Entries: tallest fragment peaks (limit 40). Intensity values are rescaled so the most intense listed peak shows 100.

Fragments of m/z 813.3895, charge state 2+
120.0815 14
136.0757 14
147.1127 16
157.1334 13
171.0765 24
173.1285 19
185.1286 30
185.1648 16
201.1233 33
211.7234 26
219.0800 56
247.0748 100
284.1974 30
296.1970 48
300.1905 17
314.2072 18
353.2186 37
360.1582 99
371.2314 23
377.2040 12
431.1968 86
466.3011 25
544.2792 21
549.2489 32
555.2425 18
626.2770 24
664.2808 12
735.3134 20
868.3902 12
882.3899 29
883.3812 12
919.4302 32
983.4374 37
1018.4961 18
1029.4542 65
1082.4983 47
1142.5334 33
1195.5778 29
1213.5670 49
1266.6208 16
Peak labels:
  147.1127 y1
  555.2425 y5
  626.2770 y6
  983.4374 y9
  1082.4983 y10
  1195.5778 y11
  1266.6208 y12
  247.0748 b2
  360.1582 b3
  431.1968 b4
  544.2792 b5
  919.4302 y9-CH4SO
  219.0800 a2
  157.1334 LA-CO internal
  185.1286 LA internal
  284.1974 ALV internal
Sequence: DMLALVDELASM[+15.9949]SSK
Confidence: high, 99%
Competing matches: none in contention
Modifications: oxidation on M12; Calculated mass: 1624.7688 Da; Error: -2.7 ppm; Explained intensity: 52%; Bond coverage: 8 of 14; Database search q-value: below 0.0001; Source protein: NADH dehydrogenase (ahpF, P42974); Residues whose order the peaks leave open: D1-M2, D7-L9, S11-S14

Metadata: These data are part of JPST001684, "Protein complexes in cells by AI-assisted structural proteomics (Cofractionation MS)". The sample was obtained from Bacillus subtilis subsp. subtilis str. 168. Recorded for this sample: strain: 168. Digestion protease: trypsin. The instrument in this experiment was Q Exactive.